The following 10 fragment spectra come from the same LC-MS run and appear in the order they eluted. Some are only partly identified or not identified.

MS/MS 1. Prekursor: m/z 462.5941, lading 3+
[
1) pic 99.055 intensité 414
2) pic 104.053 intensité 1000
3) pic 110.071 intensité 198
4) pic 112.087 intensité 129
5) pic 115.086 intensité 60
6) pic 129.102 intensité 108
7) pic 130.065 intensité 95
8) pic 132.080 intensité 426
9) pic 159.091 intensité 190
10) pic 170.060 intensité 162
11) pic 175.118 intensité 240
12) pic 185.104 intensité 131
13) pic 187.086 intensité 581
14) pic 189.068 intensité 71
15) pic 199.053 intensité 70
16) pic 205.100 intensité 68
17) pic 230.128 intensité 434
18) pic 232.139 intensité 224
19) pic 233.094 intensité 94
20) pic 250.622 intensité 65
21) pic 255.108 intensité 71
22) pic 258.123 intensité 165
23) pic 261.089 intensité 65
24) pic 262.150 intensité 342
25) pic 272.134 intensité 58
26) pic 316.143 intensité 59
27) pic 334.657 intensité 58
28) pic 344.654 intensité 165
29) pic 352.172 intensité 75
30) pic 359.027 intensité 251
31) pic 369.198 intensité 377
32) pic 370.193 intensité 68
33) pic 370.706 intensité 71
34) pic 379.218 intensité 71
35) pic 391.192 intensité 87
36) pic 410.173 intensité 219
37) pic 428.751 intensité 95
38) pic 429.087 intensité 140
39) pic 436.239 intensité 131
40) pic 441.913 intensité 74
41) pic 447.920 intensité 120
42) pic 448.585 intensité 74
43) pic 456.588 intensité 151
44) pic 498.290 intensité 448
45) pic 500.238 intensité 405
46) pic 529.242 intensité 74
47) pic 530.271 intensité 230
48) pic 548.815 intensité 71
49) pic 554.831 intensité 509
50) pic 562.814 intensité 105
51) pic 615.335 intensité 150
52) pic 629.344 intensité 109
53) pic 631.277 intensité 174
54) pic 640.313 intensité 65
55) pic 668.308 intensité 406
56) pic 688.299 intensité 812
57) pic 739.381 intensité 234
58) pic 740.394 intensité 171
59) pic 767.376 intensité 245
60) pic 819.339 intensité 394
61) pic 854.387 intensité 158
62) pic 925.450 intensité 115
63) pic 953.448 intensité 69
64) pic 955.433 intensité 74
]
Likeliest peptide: [Formyl]-TMIRVPLRESR - 60% / T[Formyl]MIRVPLRESR - 5%
Peak annotations, assuming the first: 104.053 = imm(M); 112.087 = imm(R-NH3); 175.118 = y1; 233.094 = a2; 261.089 = b2; 262.150 = y2; 370.706 = y6-NH3++; 379.218 = y6++; 391.192 = y3; 428.751 = y7++; 456.588 = precursor-H2O+++; 498.290 = b8++; 530.271 = b4; 554.831 = y9-NH3++; 562.814 = b9++; 629.344 = b5

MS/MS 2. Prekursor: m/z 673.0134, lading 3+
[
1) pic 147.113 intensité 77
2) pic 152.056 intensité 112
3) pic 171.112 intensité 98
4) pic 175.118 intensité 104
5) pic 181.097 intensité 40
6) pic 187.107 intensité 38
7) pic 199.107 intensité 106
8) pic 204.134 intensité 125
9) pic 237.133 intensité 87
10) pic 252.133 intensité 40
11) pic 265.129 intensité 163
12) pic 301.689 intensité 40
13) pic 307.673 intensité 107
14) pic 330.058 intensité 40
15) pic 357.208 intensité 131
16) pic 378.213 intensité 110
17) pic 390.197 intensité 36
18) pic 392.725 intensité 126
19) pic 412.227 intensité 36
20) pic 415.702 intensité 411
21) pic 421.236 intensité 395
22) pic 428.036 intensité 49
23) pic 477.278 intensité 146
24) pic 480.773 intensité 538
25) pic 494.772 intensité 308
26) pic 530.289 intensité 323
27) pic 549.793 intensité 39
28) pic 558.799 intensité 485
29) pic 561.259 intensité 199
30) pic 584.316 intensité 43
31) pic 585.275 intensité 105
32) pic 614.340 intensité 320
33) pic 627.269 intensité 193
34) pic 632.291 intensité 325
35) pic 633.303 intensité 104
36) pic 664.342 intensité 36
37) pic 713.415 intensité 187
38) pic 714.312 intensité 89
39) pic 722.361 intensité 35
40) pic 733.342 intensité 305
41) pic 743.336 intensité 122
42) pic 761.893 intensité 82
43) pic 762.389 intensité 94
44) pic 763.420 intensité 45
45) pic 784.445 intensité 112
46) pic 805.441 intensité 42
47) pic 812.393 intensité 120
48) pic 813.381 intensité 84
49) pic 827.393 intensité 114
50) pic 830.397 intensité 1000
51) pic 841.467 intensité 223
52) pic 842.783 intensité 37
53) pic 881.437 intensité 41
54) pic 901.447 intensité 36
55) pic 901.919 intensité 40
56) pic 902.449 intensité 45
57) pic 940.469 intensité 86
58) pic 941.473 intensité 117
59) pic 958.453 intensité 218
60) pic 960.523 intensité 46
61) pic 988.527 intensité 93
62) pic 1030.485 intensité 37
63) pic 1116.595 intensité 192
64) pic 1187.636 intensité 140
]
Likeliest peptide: [Formyl]-VHLVHVAGFAGAPTAGNADGK - 90%
Stretches of unproven order: V1-H2, T14-A15, G16-N17, A18-D19
Peak annotations: 147.113 = y1; 171.112 = int(VA); 181.097 = int(PT-H2O); 187.107 = y2-NH3; 199.107 = int(PT); 204.134 = y2; 237.133 = a2; 265.129 = b2; 307.673 = b5++; 357.208 = b6++; 378.213 = b3; 390.197 = y4; 392.725 = b7++; 412.227 = b8-H2O++; 415.702 = y9++; 421.236 = b8++; 477.278 = b4; 494.772 = b9++; 530.289 = b10++; 549.793 = b11-H2O++; 558.799 = b11++; 561.259 = y6; 614.340 = b5; 733.342 = y8; 784.445 = b7; 812.393 = y9-H2O; 830.397 = y9; 841.467 = b8; 958.453 = y11; 988.527 = b9; 1116.595 = b11; 1187.636 = b12

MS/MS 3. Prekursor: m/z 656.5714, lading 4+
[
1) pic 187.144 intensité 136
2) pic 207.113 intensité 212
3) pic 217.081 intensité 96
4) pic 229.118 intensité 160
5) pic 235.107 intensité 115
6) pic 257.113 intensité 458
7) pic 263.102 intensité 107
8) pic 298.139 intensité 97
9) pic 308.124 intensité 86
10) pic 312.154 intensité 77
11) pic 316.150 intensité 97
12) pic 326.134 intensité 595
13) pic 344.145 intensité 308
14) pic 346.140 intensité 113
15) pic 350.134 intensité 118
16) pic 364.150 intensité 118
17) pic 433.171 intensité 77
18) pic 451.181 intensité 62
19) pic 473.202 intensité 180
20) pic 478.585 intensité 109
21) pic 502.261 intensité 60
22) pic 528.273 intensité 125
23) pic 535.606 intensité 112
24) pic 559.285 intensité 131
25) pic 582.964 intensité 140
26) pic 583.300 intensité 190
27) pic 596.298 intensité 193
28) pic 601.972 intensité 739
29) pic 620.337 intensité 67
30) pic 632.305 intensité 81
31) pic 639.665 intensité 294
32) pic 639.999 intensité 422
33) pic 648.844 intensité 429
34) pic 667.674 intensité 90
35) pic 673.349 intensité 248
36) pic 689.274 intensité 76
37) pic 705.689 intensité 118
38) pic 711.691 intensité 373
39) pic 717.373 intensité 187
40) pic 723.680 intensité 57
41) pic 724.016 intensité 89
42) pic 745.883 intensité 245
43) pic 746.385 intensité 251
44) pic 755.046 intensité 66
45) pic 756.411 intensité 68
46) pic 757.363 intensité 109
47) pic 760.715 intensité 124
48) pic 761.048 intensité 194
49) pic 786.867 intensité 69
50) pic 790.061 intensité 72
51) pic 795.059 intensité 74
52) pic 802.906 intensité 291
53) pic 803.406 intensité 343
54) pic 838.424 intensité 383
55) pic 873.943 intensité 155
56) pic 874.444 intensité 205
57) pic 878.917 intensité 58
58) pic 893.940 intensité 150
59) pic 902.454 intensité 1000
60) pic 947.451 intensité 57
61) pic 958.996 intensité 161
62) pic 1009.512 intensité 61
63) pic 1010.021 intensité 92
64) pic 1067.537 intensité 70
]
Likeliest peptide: [Formyl]-DLSFDTIGAANGHGALPHYRPTER - 80%
Peak annotations: 207.113 = int(SF-CO); 217.081 = int(DT); 229.118 = a2; 235.107 = int(SF); 257.113 = b2; 263.102 = int(FD); 316.150 = a3; 326.134 = b3-H2O; 344.145 = b3; 346.140 = int(FDT-H2O); 350.134 = int(SFD); 364.150 = int(FDT); 451.181 = int(SFDT); 473.202 = b4-H2O; 478.585 = y12+++; 502.261 = y4; 528.273 = y8++; 535.606 = y14+++; 559.285 = y15+++; 582.964 = y16+++; 583.300 = y16+++ 13C; 601.972 = y17+++; 620.337 = y10++; 639.665 = y18+++; 639.999 = y18+++ 13C; 648.844 = y11++; 673.349 = y19+++; 689.274 = b6-H2O; 711.691 = y20+++; 717.373 = y12++; 745.883 = y13++; 746.385 = y13++ 13C; 760.715 = y21+++; 761.048 = y21+++ 13C; 802.906 = y14++; 803.406 = y14++ 13C; 838.424 = y15++; 873.943 = y16++; 874.444 = y16++ 13C; 893.940 = y17-NH3++; 902.454 = y17++; 958.996 = y18++; 1009.512 = y19++; 1010.021 = y19++ 13C

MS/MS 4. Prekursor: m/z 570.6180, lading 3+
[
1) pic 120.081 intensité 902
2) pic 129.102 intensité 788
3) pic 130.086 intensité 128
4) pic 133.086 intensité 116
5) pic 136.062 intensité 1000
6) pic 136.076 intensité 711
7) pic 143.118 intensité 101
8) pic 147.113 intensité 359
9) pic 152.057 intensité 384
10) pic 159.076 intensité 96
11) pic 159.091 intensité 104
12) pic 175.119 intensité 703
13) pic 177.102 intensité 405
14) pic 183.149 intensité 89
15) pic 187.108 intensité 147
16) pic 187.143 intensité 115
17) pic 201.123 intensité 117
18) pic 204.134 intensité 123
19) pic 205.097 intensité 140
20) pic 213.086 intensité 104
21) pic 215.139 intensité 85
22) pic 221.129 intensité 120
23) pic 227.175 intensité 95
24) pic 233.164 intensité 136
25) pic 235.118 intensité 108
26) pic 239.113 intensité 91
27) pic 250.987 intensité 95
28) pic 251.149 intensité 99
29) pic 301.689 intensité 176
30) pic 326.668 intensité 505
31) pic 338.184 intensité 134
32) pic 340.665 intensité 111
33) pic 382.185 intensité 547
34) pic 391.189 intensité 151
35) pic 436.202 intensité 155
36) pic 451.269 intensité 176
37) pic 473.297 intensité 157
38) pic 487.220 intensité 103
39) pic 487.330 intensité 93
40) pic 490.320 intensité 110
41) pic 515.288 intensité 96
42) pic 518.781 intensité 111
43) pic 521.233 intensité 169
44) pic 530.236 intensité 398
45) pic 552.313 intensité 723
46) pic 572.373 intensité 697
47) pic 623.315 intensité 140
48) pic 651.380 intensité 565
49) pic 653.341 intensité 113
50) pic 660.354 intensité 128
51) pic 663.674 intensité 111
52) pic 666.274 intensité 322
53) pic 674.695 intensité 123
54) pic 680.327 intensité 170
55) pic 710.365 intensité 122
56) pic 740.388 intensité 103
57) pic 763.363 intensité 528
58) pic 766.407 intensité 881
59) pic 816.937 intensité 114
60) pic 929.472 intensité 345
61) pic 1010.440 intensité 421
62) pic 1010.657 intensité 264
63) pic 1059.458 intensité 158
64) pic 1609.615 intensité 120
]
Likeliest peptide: [Formyl]-GHRGPFTYDVTLYR - 90%
Stretches of unproven order: G1-G4, P5-F6
Peak annotations: 120.081 = imm(F); 136.076 = imm(Y); 175.119 = y1; 187.143 = int(TL-CO); 201.123 = int(VT); 215.139 = int(TL); 338.184 = y2; 340.665 = b6++; 382.185 = b7-H2O++; 391.189 = b7++; 436.202 = b4; 451.269 = y3; 521.233 = b9-H2O++; 530.236 = b9++; 552.313 = y4; 651.380 = y5; 680.327 = b6; 763.363 = b7-H2O; 766.407 = y6; 929.472 = y7; 1059.458 = b9

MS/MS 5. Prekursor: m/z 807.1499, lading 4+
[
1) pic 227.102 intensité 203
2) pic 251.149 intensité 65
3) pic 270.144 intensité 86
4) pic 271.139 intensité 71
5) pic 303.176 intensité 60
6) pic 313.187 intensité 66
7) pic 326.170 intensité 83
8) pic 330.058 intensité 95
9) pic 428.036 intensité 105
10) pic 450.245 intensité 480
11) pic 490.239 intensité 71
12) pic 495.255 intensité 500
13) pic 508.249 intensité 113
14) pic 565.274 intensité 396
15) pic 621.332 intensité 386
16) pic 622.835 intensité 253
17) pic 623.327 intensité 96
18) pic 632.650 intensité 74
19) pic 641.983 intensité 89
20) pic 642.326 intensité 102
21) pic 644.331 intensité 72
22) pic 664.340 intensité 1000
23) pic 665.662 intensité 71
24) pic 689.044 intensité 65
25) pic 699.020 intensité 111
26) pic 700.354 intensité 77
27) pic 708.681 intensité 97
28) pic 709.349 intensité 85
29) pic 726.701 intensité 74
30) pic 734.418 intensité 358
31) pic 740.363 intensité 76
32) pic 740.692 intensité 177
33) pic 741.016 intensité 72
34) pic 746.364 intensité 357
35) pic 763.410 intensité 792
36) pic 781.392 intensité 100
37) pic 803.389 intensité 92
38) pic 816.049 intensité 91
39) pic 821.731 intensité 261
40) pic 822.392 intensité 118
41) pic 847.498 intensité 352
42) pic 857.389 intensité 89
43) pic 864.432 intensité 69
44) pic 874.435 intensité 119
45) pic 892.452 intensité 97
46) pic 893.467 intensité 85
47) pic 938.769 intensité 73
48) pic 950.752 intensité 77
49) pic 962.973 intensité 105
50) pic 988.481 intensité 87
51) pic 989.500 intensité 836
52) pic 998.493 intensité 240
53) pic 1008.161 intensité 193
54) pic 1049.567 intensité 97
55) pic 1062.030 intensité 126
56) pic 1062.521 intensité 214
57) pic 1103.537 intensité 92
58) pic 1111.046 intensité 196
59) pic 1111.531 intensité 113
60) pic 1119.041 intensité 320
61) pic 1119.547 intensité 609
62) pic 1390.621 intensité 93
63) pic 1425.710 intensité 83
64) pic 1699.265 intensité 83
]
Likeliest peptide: [Formyl]-QLTHLLIYNNGEHPHQAQNPEVVDFAGR - 90%
Stretches of unproven order: Q1-L2, T3-H4, Y8-H13, P14-Q16, A26-R28
Peak annotations: 227.102 = int(PE); 251.149 = int(HL); 270.144 = b2; 303.176 = y3; 326.170 = int(PEV); 450.245 = y4; 490.239 = b4-H2O; 495.255 = y9++; 508.249 = b4; 565.274 = y5; 621.332 = b5; 641.983 = b16+++; 664.340 = y6; 665.662 = b17+++; 734.418 = b6; 746.364 = b19+++; 763.410 = y7; 781.392 = b13++; 821.731 = b21+++; 847.498 = b7; 874.435 = y8-H2O; 892.452 = y8; 989.500 = y9; 1062.030 = b18++; 1103.537 = y10; 1119.041 = b19++; 1119.547 = b19++ 13C

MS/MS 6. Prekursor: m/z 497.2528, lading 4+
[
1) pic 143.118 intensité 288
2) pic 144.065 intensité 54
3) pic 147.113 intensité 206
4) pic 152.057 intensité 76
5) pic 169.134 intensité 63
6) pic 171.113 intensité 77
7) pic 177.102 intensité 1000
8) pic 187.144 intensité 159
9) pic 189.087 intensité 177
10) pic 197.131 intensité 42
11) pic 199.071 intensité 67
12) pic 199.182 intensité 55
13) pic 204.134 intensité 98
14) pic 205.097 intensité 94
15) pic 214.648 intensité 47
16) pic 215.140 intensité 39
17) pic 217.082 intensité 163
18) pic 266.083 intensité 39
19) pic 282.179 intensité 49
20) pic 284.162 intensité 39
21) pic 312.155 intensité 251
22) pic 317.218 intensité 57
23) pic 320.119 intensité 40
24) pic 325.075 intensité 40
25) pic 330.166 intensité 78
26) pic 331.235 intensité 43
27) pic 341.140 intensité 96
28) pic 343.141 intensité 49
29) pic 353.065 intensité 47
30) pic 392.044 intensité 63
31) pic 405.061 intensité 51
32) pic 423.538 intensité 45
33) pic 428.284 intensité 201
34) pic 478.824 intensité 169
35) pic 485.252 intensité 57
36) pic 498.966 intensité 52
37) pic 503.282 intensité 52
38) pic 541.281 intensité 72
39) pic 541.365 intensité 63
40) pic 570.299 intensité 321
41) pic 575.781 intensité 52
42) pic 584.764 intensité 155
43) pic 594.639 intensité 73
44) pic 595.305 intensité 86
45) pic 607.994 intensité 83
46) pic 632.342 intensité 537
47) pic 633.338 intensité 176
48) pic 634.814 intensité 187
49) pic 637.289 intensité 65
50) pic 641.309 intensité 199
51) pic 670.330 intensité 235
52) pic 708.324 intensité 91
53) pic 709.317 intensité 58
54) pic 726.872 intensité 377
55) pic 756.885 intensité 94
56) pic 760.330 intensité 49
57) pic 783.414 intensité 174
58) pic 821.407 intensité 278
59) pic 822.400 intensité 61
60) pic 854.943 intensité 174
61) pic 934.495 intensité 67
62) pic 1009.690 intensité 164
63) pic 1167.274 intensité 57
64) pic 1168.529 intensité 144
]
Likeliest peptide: GFDTLLAHRPMDPW[Dioxidation]LGK - 85%
Stretches of unproven order: G1-F2, H8-D12, P13-W14
Peak annotations: 147.113 = y1; 177.102 = a2; 204.134 = y2; 205.097 = b2; 312.155 = int(DTL-H2O); 317.218 = y3; 320.119 = b3; 330.166 = int(DTL); 423.538 = y10+++; 594.639 = y15+++; 632.342 = y5; 634.814 = y10++; 670.330 = y11++; 726.872 = y12++; 783.414 = y13++

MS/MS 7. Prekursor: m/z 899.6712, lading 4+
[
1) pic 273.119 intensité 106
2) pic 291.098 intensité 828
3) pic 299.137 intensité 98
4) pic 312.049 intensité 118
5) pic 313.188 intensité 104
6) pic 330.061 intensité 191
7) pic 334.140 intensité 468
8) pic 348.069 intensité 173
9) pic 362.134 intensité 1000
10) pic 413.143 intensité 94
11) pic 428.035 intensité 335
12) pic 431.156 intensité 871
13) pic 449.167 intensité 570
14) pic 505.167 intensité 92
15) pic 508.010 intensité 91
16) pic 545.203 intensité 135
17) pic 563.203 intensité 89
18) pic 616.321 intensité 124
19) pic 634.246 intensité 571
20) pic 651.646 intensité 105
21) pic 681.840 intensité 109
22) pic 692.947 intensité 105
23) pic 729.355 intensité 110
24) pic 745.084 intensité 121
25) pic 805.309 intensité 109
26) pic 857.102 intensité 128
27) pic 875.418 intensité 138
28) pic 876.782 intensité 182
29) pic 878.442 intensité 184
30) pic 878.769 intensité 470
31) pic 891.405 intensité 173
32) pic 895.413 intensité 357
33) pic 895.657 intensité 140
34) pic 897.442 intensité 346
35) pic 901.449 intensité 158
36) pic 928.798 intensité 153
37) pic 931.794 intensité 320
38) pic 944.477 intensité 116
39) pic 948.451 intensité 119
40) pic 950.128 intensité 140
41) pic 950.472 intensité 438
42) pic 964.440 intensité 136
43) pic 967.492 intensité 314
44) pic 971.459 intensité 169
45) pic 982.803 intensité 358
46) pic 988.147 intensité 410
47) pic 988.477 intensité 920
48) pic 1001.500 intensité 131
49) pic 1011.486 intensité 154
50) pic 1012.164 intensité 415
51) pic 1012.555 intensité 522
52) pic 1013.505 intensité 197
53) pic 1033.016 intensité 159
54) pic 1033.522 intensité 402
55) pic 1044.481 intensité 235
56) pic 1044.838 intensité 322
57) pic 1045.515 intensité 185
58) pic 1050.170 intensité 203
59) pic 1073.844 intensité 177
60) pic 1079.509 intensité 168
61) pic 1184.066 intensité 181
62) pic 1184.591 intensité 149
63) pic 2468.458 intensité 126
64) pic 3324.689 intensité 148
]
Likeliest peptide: [Formyl]-FDASNANGTGPGLWDVVGRKPAAHADFNYSTGM[Oxidation]K - 40%
Peak annotations: 273.119 = int(ASN); 291.098 = b2; 334.140 = a3; 362.134 = b3; 431.156 = b4-H2O; 449.167 = b4; 545.203 = b5-H2O; 563.203 = b5; 634.246 = b6; 805.309 = b8; 878.442 = y24+++; 878.769 = y24+++ 13C; 895.413 = precursor-NH3++++; 895.657 = precursor-NH3++++ 13C; 897.442 = y25+++; 950.128 = y27+++; 988.147 = y28+++; 988.477 = y28+++ 13C; 1033.016 = y19++

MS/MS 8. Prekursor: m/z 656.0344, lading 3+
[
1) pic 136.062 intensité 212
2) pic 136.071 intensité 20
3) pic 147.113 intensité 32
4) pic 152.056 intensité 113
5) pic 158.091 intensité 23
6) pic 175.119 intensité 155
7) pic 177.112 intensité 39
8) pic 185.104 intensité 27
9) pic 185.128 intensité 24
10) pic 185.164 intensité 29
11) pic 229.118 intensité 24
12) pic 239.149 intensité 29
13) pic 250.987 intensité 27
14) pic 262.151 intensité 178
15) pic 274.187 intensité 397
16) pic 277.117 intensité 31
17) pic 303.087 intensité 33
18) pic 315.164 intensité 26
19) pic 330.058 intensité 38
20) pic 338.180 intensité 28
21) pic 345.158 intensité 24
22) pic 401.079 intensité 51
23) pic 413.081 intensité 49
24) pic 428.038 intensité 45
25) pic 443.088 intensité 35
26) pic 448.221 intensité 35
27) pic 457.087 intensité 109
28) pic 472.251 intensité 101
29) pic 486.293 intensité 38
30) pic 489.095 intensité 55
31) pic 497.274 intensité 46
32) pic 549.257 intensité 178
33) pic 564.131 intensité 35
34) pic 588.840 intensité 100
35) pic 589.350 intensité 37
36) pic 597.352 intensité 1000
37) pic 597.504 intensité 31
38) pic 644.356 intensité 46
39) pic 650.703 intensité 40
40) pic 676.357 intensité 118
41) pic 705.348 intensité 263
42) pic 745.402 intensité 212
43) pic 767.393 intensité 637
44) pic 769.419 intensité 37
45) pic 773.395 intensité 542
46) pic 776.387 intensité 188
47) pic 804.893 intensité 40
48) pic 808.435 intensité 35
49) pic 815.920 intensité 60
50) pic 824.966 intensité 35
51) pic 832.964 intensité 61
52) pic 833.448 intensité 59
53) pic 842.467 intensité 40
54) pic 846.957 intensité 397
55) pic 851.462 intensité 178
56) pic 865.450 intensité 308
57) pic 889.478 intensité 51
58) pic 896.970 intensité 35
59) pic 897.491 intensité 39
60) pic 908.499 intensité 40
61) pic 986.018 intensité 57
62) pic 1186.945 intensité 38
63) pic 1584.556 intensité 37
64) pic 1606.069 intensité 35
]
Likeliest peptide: [Formyl]-RVAAAFEPPLRDLVEVR - 35%
Peak annotations: 158.091 = y1-NH3; 175.119 = y1; 185.104 = b1; 229.118 = int(DL); 274.187 = y2; 277.117 = int(FE); 338.180 = b3-NH3; 588.840 = y10-NH3++; 597.352 = y10++; 644.356 = b6; 676.357 = b12++; 745.402 = a7; 773.395 = b7; 832.964 = y15-H2O++; 833.448 = y15-NH3++; 846.957 = b15++

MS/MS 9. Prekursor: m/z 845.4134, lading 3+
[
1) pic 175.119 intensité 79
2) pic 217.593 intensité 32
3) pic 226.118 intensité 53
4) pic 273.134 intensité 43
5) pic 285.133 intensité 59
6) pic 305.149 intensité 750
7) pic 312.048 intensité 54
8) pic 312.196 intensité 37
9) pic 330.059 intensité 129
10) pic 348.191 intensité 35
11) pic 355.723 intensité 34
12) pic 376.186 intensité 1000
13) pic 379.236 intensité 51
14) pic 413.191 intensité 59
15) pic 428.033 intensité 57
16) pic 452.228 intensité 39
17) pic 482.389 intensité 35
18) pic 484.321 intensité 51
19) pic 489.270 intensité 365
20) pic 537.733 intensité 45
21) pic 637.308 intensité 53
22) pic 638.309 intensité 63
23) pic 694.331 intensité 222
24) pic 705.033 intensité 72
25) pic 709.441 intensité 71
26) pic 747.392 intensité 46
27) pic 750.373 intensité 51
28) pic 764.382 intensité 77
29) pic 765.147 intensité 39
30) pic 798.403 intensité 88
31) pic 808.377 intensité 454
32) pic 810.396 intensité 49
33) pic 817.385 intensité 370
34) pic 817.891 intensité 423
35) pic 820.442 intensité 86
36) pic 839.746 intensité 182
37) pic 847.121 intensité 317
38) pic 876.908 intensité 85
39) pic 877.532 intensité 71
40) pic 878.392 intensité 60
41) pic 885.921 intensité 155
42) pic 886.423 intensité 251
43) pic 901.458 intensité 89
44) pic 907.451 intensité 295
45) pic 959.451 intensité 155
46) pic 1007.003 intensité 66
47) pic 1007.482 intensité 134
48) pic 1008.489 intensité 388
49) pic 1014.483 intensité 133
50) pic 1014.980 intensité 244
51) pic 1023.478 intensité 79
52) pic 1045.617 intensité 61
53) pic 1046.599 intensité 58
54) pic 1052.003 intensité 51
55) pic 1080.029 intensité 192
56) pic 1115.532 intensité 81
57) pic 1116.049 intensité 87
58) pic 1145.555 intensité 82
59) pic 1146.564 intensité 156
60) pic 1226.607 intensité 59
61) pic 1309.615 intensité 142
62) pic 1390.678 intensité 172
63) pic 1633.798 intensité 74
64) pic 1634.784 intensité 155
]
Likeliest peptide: [Formyl]-IYALQFHPEVYHTVNGPAMYR - 90%
Stretches of unproven order: I1-Y2, P8-V10, P17-Y20
Peak annotations: 175.119 = y1; 226.118 = int(GPA); 285.133 = int(FH); 305.149 = b2; 348.191 = a3; 376.186 = b3; 413.191 = int(QFH); 489.270 = b4; 637.308 = y5; 694.331 = y6; 808.377 = y7; 817.385 = y14++; 817.891 = y14++ 13C; 839.746 = precursor-NH3+++; 876.908 = y15-H2O++; 885.921 = y15++; 886.423 = y15++ 13C; 901.458 = b7; 907.451 = y8; 959.451 = y16++; 1008.489 = y9; 1014.483 = y17-H2O++; 1014.980 = y17-NH3++; 1023.478 = y17++; 1080.029 = y18++; 1115.532 = y19++; 1145.555 = y10; 1226.607 = b10; 1390.678 = y12-NH3; 1633.798 = y14

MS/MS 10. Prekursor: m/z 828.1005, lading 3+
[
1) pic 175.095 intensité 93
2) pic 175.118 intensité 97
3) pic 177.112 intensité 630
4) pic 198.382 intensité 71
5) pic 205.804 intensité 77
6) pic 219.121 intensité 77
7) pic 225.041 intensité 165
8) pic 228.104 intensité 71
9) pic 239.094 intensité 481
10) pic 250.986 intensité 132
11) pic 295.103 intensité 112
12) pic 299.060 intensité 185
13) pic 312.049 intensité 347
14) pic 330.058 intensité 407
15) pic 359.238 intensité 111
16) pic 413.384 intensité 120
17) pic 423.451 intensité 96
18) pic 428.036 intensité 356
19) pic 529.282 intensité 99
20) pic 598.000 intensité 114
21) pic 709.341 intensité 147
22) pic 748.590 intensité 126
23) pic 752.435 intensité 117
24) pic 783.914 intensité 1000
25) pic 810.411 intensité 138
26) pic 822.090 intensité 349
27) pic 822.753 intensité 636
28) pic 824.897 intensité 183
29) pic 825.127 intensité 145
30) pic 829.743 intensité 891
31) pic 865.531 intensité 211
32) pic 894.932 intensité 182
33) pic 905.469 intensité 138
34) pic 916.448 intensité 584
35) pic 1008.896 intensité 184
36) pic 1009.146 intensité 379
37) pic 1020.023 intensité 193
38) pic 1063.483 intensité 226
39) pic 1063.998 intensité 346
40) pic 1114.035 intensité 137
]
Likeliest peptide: unassigned

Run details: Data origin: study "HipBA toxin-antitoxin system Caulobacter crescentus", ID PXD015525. Organism: Caulobacter vibrioides NA1000. Cells lysed by pressure disruption, TCA/acetone protein precipitation, Lys-C/trypsin digestion, SCX fractionation, Fe-IMAC phosphopeptide enrichment; nano-LC C18 reversed phase, Q Exactive data-dependent MS/MS, positive mode. Sample conditions: strain: NA1000; material: cells; genotype: wild type; time: exponential phase; medium: PYE; extract: SCX fraction, IMAC phosphopeptide enrichment. The protease here was trypsin. The peptide ions were fragmented by HCD; the mass spectrometer was Q Exactive.